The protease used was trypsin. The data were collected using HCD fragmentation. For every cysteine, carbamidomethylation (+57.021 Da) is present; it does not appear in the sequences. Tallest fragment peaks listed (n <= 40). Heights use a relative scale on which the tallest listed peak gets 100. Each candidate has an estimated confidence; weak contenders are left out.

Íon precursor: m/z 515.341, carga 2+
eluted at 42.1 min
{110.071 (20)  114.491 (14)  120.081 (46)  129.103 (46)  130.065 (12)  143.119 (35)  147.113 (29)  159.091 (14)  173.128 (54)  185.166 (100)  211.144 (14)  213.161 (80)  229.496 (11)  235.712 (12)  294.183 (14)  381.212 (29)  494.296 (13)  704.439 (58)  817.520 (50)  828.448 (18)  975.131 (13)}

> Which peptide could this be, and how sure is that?
IVLPLISFK [near certain]

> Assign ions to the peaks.
| m/z | ion |
|---|---|
| 120.081 | Imm-F |
| 129.103 | y1-H2O |
| 147.113 | y1 |
| 185.166 | a2 |
| 211.144 | int(LP) |
| 213.161 | b2 |
| 294.183 | y2 |
| 381.212 | y3 |
| 494.296 | y4 |
| 704.439 | y6 |
| 817.520 | y7 |

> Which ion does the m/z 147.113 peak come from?
The peak at m/z 147.113 is assigned to y1, which represents the last residue (K), charge 1+.

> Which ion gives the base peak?
m/z 185.166 is a2: the first 2 residues (IV), charge 1+, minus CO.

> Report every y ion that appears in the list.
y1, y2, y3, y4, y6 and y7.